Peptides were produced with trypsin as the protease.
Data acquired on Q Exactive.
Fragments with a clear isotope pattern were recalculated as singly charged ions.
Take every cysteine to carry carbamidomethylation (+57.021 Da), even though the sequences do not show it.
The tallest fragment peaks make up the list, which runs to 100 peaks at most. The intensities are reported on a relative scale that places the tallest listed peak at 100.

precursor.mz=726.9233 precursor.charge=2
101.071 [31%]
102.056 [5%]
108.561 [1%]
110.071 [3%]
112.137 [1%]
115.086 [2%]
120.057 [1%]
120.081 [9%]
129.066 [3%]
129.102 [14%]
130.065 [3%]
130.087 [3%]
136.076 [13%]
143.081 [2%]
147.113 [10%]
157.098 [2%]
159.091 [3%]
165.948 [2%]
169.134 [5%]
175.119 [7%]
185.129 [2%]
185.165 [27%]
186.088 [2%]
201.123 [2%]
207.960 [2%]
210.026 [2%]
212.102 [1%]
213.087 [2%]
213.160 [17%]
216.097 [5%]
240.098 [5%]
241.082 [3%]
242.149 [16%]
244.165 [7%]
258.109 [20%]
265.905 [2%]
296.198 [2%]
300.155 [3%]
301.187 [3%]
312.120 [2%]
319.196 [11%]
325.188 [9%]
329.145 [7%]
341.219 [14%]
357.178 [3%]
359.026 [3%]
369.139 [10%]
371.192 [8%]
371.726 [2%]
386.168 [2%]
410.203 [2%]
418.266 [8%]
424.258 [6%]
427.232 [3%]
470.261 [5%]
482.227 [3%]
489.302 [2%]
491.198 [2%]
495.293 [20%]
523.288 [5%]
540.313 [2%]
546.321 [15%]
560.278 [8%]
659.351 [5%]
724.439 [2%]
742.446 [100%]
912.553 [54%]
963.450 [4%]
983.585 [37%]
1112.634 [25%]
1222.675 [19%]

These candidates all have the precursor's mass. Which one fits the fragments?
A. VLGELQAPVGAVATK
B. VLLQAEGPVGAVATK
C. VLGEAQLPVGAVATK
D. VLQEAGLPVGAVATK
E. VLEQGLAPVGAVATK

Answer: D
b and y ions matched: 8 for A, 8 for B, 10 for C, 13 for D and 10 for E.

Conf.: confident
Identified fragments:
mz,ion
147.11,y(1)+
319.20,y(3)+
418.27,y(4)+
489.30,y(5)+
546.32,y(6)+
742.45,y(8)+
371.73,y(8)++
912.55,y(10)+
983.59,y(11)+
1112.63,y(12)+
213.16,b(2)+
341.22,b(3)+
470.26,b(4)+
129.10,y(1)-H2O+
130.09,y(1)-NH3+
301.19,y(3)-H2O+
724.44,y(8)-H2O+
1222.68,y(13)-H2O+
523.29,b(5)-H2O+
185.17,a(2)+
129.07,int AG
157.10,int VG
240.10,int QE-H2O
242.15,int LQ
258.11,int QE
325.19,int PVGA
329.15,int QEA
371.19,int LQE
386.17,int QEAG
424.26,int PVGAV
495.29,int PVGAVA
101.07,Q immonium
102.06,E immonium